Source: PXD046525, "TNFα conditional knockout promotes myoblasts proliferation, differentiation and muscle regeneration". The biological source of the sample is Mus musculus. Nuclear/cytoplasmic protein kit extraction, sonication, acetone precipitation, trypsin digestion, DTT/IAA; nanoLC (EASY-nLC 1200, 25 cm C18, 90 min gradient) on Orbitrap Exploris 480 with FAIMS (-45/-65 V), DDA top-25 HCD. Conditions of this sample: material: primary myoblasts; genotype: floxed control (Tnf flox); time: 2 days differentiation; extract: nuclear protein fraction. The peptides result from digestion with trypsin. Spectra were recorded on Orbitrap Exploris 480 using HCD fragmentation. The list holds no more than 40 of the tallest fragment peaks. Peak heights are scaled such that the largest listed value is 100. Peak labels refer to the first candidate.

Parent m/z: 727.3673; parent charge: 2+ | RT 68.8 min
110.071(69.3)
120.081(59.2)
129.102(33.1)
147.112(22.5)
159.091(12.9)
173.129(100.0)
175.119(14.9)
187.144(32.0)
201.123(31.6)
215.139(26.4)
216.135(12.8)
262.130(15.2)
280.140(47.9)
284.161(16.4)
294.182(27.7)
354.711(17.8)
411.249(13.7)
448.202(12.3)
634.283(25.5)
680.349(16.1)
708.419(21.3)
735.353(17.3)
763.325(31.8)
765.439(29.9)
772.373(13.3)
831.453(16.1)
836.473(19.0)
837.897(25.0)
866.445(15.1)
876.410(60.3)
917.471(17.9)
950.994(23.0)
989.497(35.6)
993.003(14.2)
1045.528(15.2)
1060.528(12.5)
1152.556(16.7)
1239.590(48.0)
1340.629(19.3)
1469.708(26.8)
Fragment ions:
129.102,y1-H2O
147.112,y1
159.091,imm W
187.144,a2
215.139,b2
284.161,b3-H2O
448.202,y4
634.283,y5
763.325,y6
876.410,y7
989.497,y8
1152.556,y9
1239.590,y10
1340.629,y11
Possible identities:
* ITSYLLEWDEGK [99%]
Chemical formula: C67H100N14O22; Cleavages seen: 9 of 11; Protein: Fibronectin type III domain-containing protein 3B (Fndc3b, Q6NWW9); Organism: Mus musculus; Measured neutral mass: 1452.720 Da